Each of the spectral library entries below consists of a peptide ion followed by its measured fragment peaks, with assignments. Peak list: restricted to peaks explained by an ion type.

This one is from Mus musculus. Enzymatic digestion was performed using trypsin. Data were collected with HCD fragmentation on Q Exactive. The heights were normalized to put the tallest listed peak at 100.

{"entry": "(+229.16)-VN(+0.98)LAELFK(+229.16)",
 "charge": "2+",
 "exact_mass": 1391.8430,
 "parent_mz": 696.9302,
 "masses": [120.081,185.129,201.087,201.124,229.119,230.170,301.244,314.171,329.239,376.276,429.198,444.266,523.345,557.350,628.388,636.429,747.463,757.429,765.471,836.509,870.514,949.593,1017.585,1047.590,1064.621],
 "heights": [5,2,2,2,1,77,21,4,23,23,2,100,15,5,2,9,1,5,4,6,2,26,1,2,7],
 "ann": ["F immonium","int. LA","int. AE","int. N(+0.98)L-CO","int. N(+0.98)L","tag ion","a(1)","int. LAE","b(1)","y(1)","int. N(+0.98)LAE","b(2)","y(2)","b(3)","b(4)","y(3)","y(4)-H2O","b(5)","y(4)","y(5)","b(6)","y(6)","b(7)","y(7)-NH3","y(7)"]}
Assignment confidence: very strong, 99%

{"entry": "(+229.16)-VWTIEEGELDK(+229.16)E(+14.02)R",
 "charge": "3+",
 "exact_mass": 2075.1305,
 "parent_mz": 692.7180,
 "masses": [102.056,112.087,157.108,158.093,159.092,175.119,187.072,187.144,215.139,230.170,241.082,243.134,259.093,270.124,288.135,301.244,318.177,329.239,338.221,395.736,443.765,452.277,473.329,487.324,501.324,515.319,545.310,588.371,598.356,609.830,616.366,658.410,675.436,701.454,711.440,729.451,730.893,731.398,773.438,781.417,790.463,830.498,858.493,865.951,874.459,903.550,987.534,1044.556,1089.613,1173.600,1218.662,1347.695,1348.701,1401.712,1402.716,1460.770,1461.779,1561.830],
 "heights": [8,3,2,4,14,22,3,3,3,100,3,3,2,3,3,23,4,35,37,3,2,10,2,3,4,13,12,2,7,8,19,3,11,2,4,7,2,2,3,3,2,2,9,2,7,2,4,2,4,3,3,3,4,2,2,2,2,2],
 "ann": ["E immonium","R-NH3 immonium","y(1)-H2O","y(1)-NH3","W immonium","y(1)","int. EG","int. TI-CO","int. TI","tag ion","int. EE-H2O","int. IE","int. EE","int. WT-H2O","int. WT","a(1)","y(2)","b(1)","y(3)(2+)","y(4)(2+)","y(5)-NH3(2+)","y(5)(2+)","int. K(+229.16)E(+14.02)-CO","a(2)","int. K(+229.16)E(+14.02)","b(2)","y(7)(2+)","a(3)","b(3)-H2O","y(8)(2+)","b(3)","y(3)-NH3","y(3)","a(4)","b(4)-H2O","b(4)","y(10)(2+)","y(10)(2+) M+1","y(4)-NH3","y(11)(2+)","y(4)","a(5)","b(5)","y(12)-NH3(2+)","y(12)(2+)","y(5)","b(6)","b(7)","y(7)","b(8)","y(8)","y(9)","y(9) M+1","b(10)","b(10) M+1","y(10)","y(10) M+1","y(11)"]}
Assignment confidence: strong, 90%

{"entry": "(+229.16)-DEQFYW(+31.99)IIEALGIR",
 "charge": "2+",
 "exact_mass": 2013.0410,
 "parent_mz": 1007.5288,
 "masses": [112.087,120.081,136.076,143.118,158.093,171.113,175.119,199.180,227.176,230.170,243.133,328.198,345.197,345.221,382.140,441.281,446.245,458.307,474.239,529.206,529.346,574.303,602.297,658.385,721.372,749.365,771.470,884.431,884.558,912.429,999.019,999.518,1085.598,1102.502,1102.617,1103.511,1130.499,1243.577,1265.685,1356.679,1357.681,1540.811,1541.820],
 "heights": [5,15,29,13,28,13,68,4,4,78,10,12,100,5,6,4,38,11,65,10,62,23,79,5,27,41,5,6,11,25,3,5,40,4,5,4,36,15,7,4,4,4,6],
 "ann": ["R-NH3 immonium","F immonium","Y immonium","int. LG-CO","y(1)-NH3","int. LG","y(1)","int. II-CO","int. II","tag ion","int. IE","y(3)-NH3","b(1)","y(3)","int. YW(+31.99)","y(4)-NH3","a(2)","y(4)","b(2)","int. FYW(+31.99)","y(5)","a(3)","b(3)","y(6)","a(4)","b(4)","y(7)","a(5)","y(8)","b(5)","precursor-NH3(2+)","precursor-NH3(2+) M+1","y(9)-NH3","a(6)","y(9)","a(6) M+1","b(6)","b(7)","y(10)","b(8)","b(8) M+1","y(12)","y(12) M+1"]}
Assignment confidence: strong, 90%

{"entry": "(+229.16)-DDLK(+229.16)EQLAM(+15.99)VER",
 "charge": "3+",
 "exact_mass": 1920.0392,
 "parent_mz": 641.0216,
 "masses": [102.056,112.087,157.109,158.093,175.119,230.170,287.135,304.162,345.197,386.204,403.231,460.225,465.788,486.269,530.309,557.305,573.309,594.338,619.688,650.880,670.389,686.398,759.917,798.447,927.491],
 "heights": [3,4,2,6,50,23,3,2,17,2,3,40,15,6,14,7,5,33,100,17,5,19,2,5,5],
 "ann": ["E immonium","R-NH3 immonium","y(1)-H2O","y(1)-NH3","y(1)","tag ion","y(2)-NH3","y(2)","b(1)","y(3)-NH3","y(3)","b(2)","b(4)(2+)","y(4)-CH4SO","b(5)(2+)","y(5)-CH4SO","b(3)","b(6)(2+)","precursor-CH4SO(3+)","b(7)(2+)","y(6)-CH4SO","b(8)(2+)","b(9)(2+)","y(7)-CH4SO","y(8)-CH4SO"]}
Assignment confidence: very strong, 99%

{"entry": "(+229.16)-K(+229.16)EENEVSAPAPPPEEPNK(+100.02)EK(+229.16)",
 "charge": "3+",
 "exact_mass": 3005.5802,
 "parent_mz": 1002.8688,
 "masses": [141.103,167.118,169.097,195.113,199.108,227.103,230.171,324.156,356.145,358.740,376.276,421.209,423.261,453.199,472.767,480.283,487.309,505.319,544.804,550.251,587.430,594.338,628.848,637.854,664.366,673.372,698.861,716.471,721.899,733.429,747.389,757.418,927.504,944.526,959.559,1055.562,1060.602,1073.573,1088.601,1187.677,1256.685,1274.698,1299.663,1317.737,1327.731,1345.735,1396.715,1397.723,1493.765,1494.771,1513.824],
 "heights": [10,9,14,20,13,25,56,17,25,7,44,9,17,28,17,22,6,32,100,15,7,62,90,73,63,65,75,3,20,10,40,17,7,75,7,9,6,10,20,11,6,11,22,7,9,14,11,14,9,11,11],
 "ann": ["int. AP-CO","int. PP-CO","int. AP","int. PP","int. PE-CO","int. PE","tag ion","int. PPE","int. PEE","b(2)(2+)","y(1)","int. PPPE","b(3)(2+)","int. PPEE","y(5)(2+)","b(4)(2+)","y(2)-H2O","y(2)","b(5)(2+)","int. PPPEE","b(1)","b(6)(2+)","b(7)-H2O(2+)","b(7)(2+)","b(8)-H2O(2+)","b(8)(2+)","y(9)(2+)","b(2)","b(9)(2+)","y(3)","y(10)(2+)","b(10)(2+)","y(5)-NH3","y(5)","b(4)","y(6)-H2O","a(5)","y(6)","b(5)","b(6)","b(7)-H2O","b(7)","y(8)","a(8)","b(8)-H2O","b(8)","y(9)","y(9) M+1","y(10)","y(10) M+1","b(10)"]}
Assignment confidence: strong, 90%